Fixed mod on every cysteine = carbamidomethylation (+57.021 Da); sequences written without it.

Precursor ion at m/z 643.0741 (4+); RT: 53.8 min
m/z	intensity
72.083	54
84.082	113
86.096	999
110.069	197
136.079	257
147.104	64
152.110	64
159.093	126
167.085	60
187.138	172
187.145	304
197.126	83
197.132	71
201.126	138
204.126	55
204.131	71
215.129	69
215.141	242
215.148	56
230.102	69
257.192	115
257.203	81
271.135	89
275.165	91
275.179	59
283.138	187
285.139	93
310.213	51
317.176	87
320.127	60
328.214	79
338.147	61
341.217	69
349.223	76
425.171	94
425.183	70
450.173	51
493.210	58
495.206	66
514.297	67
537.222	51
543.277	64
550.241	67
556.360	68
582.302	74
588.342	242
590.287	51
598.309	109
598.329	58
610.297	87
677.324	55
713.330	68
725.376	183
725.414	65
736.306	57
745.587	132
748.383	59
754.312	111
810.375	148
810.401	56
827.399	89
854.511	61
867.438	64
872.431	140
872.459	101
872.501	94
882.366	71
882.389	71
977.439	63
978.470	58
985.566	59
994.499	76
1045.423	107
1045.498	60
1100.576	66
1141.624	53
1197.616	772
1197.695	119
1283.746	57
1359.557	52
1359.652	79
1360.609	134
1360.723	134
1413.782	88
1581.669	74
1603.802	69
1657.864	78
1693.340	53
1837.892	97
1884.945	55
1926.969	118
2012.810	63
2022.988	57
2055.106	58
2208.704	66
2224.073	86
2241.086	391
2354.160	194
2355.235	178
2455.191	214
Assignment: LTIWGNHSATQYPDIFHAEIAGK (confidence 90%)
Modified residues: none | Source protein: Malate dehydrogenase (mdh, A0ABM9GRL2) | Taxon: Streptomyces globisporus | Residues the ladder does not order: L1-T2, I3-W4, G5-N6, H7-Y12, F16-H17, A18-A21, G22-K23
Labelled peaks:
204.131 y2+
588.342 y6+
872.459 y8+
985.566 y9+
1100.576 y10+
1197.616 y11+
1884.945 y17+
215.141 b2+
514.297 b4+
2224.073 y20-H2O+
197.126 b2-H2O+
310.213 b3-H2O+
187.145 a2+
338.147 internal HAE
610.297 internal PDIFH
84.082 imm K-NH3
86.096 imm L/I
110.069 imm H
159.093 imm W

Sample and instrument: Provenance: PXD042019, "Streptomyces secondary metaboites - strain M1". Sample organism: Streptomyces globisporus. A Streptomyces globisporus isolate (strain M1) from the rhizosphere of a traditional medicinal plant was characterised as a source of antimicrobial secondary metabolites. Its intracellular proteome from mycelium of a three-day broth culture was profiled by a single label-free shotgun proteomics run. Experimental condition: strain: M1 (rhizosphere isolate); material: mycelium (intracellular proteins); time: 3 days; extract: tryptic/Lys-C peptides of TCA-precipitated protein. For digestion, trypsin was used. The peptides were measured on TripleTOF 5600.